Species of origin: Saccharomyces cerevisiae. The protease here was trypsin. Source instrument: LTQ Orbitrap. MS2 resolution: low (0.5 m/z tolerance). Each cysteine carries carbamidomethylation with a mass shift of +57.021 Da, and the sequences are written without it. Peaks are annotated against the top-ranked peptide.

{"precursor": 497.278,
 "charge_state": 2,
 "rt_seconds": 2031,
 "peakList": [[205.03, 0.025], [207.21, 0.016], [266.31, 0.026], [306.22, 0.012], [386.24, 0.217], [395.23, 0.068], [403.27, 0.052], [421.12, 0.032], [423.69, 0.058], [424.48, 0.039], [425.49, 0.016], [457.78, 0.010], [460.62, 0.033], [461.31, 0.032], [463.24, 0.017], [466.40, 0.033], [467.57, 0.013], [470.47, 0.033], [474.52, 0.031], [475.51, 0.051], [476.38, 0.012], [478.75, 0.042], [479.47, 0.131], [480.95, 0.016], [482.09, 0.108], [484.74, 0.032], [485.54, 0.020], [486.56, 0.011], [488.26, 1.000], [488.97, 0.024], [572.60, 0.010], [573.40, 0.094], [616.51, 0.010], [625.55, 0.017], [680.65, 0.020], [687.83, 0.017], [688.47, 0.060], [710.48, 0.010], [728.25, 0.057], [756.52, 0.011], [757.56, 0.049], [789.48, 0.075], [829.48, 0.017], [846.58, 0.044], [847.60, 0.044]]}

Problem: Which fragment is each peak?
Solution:
b2 205.03
y2 266.31
y3-NH3 or y7-H2O(2+) 386.24
y7(2+) 395.23
b4 421.12
parent-H2O(2+) 488.26
y5 573.40
y6 688.47
b7 728.25
y7 789.48
y8 846.58

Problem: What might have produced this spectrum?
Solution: FGTDAVHLK(+6.02)
Assignment confidence: 99%

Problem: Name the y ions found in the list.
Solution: y2, y5, y6, y7 and y8.

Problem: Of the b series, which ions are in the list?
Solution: b2, b4 and b7.

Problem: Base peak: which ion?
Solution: The ion at m/z 488.26 is parent-H2O(2+), corresponding to the whole peptide after loss of water.